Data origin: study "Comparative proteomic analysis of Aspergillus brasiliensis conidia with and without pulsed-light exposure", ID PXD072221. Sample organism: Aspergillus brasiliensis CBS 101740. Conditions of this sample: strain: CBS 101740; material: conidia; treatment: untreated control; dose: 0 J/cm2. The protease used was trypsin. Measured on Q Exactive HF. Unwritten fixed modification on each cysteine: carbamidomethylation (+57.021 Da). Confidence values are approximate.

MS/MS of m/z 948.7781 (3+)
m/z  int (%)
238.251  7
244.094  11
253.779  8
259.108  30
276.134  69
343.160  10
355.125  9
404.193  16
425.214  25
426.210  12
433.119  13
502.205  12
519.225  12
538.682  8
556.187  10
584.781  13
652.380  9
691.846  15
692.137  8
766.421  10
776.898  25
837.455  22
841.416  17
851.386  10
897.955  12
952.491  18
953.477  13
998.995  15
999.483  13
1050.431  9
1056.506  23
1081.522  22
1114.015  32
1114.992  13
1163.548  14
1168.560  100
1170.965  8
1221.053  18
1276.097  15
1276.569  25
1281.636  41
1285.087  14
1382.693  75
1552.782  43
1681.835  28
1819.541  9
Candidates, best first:
1. FQQDVDDSDIEGLTISEDANKVSYR, probability 0.99
Mods: none
Formula: C120H186N32O48
Monoisotopic mass: 2843.3097 Da
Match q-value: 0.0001
From protein: Fatty acid synthase subunit beta (ASPBRDRAFT_194025, A0A1L9UV02)
Residues: 1120-1144
Order not shown by the fragments: F1-Q2, S8-D9, G12-L13, K21-V22, S23-R25
Assigned peaks: 244.094 [QD internal], 259.108 [b2-NH3], 276.134 [b2], 343.160 [QDV internal], 404.193 [b3], 425.214 [y3], 433.119 [DDSD internal], 519.225 [b4], 584.781 [y10^2], 652.380 [y5], 691.846 [y12^2], 766.421 [y6], 776.898 [y14^2], 837.455 [y7], 841.416 [y15^2], 897.955 [y16^2], 952.491 [y8], 998.995 [y18^2], 1056.506 [y19^2], 1081.522 [y9], 1114.015 [y20^2], 1163.548 [y21^2], 1168.560 [y10], 1221.053 [y22^2], 1276.097 [y23-H2O^2], 1276.569 [y23-NH3^2], 1281.636 [y11], 1285.087 [y23^2], 1382.693 [y12], 1552.782 [y14], 1681.835 [y15]